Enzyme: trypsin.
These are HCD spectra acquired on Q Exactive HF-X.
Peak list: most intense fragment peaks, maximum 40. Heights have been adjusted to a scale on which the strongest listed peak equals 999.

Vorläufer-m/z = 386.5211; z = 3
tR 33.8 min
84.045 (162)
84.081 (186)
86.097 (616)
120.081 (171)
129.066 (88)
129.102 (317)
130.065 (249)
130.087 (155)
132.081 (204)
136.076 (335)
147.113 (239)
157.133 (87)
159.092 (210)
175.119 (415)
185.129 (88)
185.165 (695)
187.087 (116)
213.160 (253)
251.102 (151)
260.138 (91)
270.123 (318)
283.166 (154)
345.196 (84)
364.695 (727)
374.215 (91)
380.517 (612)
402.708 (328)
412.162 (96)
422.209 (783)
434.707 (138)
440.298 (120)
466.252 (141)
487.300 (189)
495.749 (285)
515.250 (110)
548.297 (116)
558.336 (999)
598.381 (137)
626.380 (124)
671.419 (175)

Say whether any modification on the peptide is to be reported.
Modifications to report: none.

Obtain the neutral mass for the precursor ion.
Neutral mass = 3 × (m/z − 1.00728) = 1156.541 Da.

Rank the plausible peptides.
QWDYYARR, 99%

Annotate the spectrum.
y1 175.12 | y4++ 283.17 | y5++ 364.70 | y6++ 422.21 | y7++ 515.25 | y4-NH3 548.30 | b3-H2O 412.16 | p-H2O+++ 380.52 | Q-NH3 immonium 84.05 | Y immonium 136.08 | W immonium 159.09
Another precursor seems to contribute: VLALQAR (2+), giving b2 213.16 | y3 374.22 | y4 487.30 | y5 558.34 | y6 671.42